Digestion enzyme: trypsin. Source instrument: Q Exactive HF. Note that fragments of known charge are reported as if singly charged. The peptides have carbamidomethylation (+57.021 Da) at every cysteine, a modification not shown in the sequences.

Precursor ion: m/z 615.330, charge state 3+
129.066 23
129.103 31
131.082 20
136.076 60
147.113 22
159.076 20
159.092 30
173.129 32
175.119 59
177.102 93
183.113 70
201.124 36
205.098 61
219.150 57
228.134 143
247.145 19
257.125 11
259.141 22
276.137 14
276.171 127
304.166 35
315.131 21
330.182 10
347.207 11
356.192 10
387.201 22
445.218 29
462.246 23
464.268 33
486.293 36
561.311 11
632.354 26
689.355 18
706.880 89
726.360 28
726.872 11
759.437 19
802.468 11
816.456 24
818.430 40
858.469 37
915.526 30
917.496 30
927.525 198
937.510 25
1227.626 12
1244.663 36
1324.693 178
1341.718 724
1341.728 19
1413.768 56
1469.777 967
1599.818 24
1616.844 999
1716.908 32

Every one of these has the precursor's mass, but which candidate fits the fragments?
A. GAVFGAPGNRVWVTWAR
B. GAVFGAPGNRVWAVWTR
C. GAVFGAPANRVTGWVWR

B - GAVFGAPGNRVWAVWTR. The matched b and y ions number 12 for A, 15 for B and 9 for C.

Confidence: 99%
Identified fragments: 129.066 is b2, 159.092 is imm. W, 175.119 is y1, 177.102 is internal FG-28, 205.098 is internal FG, 219.150 is internal VF-28, 228.134 is b3, 247.145 is internal VF, 259.141 is y2-17, 276.171 is y2, 304.166 is internal VFG, 387.201 is internal VWT, 445.218 is y3-17, 462.246 is y3, 561.311 is y4, 632.354 is y5, 706.880 is y12^2, 726.872 is y13-17^2, 818.430 is y6, 858.469 is y15^2, 917.496 is y7, 1244.663 is y10, 1324.693 is y11-17, 1341.718 is y11, 1469.777 is y13, 1599.818 is y14-17, 1616.844 is y14